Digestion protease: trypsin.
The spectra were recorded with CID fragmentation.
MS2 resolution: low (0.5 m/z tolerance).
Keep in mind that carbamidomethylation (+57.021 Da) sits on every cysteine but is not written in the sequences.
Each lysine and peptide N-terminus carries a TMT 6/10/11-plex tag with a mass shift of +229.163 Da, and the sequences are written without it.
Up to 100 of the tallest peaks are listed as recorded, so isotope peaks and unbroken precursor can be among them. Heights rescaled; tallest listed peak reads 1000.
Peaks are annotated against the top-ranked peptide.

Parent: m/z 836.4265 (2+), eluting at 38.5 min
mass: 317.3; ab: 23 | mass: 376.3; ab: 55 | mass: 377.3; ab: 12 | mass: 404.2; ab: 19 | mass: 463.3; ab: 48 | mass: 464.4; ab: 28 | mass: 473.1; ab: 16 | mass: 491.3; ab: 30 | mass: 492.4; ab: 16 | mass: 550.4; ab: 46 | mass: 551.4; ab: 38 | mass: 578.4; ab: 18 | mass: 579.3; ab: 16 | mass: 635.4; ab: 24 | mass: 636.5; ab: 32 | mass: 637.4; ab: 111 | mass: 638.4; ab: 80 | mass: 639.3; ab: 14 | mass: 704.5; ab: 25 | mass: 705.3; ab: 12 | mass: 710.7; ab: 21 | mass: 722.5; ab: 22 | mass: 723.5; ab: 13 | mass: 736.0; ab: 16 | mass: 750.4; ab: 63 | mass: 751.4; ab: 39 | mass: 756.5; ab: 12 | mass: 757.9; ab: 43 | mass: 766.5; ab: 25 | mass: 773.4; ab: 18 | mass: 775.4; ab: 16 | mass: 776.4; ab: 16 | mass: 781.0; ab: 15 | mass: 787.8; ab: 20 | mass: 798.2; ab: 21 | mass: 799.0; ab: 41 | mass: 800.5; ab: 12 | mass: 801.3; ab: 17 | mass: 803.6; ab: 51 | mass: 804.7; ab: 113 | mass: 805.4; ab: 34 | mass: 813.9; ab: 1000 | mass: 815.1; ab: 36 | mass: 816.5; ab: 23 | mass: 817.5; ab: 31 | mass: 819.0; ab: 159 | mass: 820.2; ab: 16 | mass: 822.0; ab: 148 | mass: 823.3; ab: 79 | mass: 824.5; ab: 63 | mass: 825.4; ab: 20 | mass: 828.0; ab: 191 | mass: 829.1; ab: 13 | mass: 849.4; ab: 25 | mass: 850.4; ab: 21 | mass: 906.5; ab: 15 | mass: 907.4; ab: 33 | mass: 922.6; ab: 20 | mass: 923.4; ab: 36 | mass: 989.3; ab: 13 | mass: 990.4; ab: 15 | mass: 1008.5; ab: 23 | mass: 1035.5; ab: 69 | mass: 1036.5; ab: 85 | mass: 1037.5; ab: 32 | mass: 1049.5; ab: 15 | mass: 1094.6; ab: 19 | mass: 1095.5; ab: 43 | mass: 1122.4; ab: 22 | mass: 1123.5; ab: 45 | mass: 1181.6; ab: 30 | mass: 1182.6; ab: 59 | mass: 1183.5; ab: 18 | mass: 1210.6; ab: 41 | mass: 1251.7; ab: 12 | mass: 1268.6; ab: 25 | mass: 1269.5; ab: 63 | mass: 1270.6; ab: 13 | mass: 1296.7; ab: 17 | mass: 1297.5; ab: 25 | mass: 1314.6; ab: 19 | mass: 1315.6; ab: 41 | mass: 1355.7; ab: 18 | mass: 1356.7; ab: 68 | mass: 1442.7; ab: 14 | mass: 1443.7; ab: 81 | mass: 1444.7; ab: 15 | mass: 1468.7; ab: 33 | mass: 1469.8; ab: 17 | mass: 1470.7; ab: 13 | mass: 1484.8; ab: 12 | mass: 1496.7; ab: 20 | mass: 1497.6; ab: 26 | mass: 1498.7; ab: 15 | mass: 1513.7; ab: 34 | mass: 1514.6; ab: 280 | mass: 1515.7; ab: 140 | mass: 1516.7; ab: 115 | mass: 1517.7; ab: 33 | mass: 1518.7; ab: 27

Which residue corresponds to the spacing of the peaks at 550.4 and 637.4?
The separation is 87.0, consistent with serine (S) at residue mass 87.0.

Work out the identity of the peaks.
y3 +SSK = 550.4, y4 +S = 637.4, y5 +E = 766.5, b1 +S = 317.3, b3 +SS = 491.3, b5 +SG = 635.4, b6 +S[+27.9949] = 750.4, b7 +V = 849.4, b8 +G = 906.5, b9 +E = 1035.5, b10 +S = 1122.4, y6-H2O = 805.4, a6 = 722.5, b6 isotope = 751.4

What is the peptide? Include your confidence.
SSSSGS[+27.9949]VGESSSK, 0.90

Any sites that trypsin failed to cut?
Missed sites: 0.

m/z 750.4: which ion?
The peak at m/z 750.4 comes from b6, that is, the first 6 residues (SSSSGS), charge 1+.